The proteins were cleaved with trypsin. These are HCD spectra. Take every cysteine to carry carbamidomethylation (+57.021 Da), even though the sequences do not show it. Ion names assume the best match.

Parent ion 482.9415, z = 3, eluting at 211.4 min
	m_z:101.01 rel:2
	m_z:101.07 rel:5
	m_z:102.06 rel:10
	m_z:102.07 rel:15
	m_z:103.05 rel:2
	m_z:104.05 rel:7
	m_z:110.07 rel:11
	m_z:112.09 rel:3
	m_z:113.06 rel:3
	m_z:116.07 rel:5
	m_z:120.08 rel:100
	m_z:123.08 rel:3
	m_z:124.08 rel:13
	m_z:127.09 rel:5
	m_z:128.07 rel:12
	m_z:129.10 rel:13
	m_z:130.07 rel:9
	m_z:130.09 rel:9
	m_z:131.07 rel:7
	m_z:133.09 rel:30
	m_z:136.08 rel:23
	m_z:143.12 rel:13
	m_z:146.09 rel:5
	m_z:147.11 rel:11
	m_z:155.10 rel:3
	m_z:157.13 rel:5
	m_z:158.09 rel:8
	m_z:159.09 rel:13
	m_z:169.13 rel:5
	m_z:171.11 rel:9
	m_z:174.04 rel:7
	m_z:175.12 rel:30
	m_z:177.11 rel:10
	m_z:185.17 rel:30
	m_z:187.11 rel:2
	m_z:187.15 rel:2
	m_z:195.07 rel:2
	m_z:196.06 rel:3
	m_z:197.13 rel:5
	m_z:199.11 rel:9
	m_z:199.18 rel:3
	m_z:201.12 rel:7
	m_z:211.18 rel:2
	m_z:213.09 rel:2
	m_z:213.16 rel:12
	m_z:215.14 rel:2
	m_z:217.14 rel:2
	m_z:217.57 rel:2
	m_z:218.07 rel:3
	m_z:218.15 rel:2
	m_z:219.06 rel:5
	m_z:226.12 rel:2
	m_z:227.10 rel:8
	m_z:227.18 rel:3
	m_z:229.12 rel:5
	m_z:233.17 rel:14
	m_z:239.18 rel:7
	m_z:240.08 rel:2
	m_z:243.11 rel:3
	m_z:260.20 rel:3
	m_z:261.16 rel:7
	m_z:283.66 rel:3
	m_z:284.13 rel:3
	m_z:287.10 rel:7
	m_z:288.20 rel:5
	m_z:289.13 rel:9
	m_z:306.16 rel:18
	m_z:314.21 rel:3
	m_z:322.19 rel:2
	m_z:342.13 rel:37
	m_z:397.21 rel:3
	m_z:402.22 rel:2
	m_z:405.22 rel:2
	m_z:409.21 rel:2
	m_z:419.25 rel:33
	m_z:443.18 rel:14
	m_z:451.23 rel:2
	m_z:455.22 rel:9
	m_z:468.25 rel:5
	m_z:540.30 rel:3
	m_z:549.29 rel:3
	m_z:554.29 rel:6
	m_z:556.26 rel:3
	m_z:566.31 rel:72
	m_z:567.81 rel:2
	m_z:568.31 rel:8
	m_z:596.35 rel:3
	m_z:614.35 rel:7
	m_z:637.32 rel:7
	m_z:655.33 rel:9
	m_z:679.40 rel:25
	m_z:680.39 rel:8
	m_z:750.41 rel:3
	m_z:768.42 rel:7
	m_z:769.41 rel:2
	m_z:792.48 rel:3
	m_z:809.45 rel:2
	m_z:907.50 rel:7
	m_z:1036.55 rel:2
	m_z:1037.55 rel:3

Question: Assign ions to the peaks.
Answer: 175.12 y(1) +R, 306.16 y(2) +M, 419.25 y(3) +L, 566.31 y(4) +F, 283.66 y(4) 2+, 679.40 y(5) +L, 792.48 y(6) +L, 907.50 y(7) +D, 1036.55 y(8) +E, 213.16 b(2) +VI, 314.21 b(3) +T, 540.30 b(5) +PE, 655.33 b(6) +D, 768.42 b(7) +L, 158.09 y(1)-NH3, 289.13 y(2)-NH3, 402.22 y(3)-NH3, 549.29 y(4)-NH3, 637.32 b(6)-H2O, 750.41 b(7)-H2O, 185.17 a(2), 171.11 int TP-CO, 187.15 int IT-CO, 197.13 int IT-H2O, 199.11 int TP, 199.18 int LL-CO, 201.12 int DL-CO, 215.14 int IT, 227.10 int PE, 227.18 int LL, 229.12 int DL, 233.17 int LF-CO, 261.16 int LF, 342.13 int PED, 443.18 int TPED, 455.22 int PEDL, 102.06 Imm-E, 104.05 Imm-M, 112.09 Imm-R-NH3, 120.08 Imm-F, 1037.55 y(8) iso1

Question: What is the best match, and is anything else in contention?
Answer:
1) VITPEDLLFLMR 0.99

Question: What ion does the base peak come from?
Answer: m/z 120.08 represents Imm-F, namely the immonium ion of phenylalanine.

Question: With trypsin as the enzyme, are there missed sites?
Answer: Zero.

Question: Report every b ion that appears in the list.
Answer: b2, b3, b5, b6 and b7.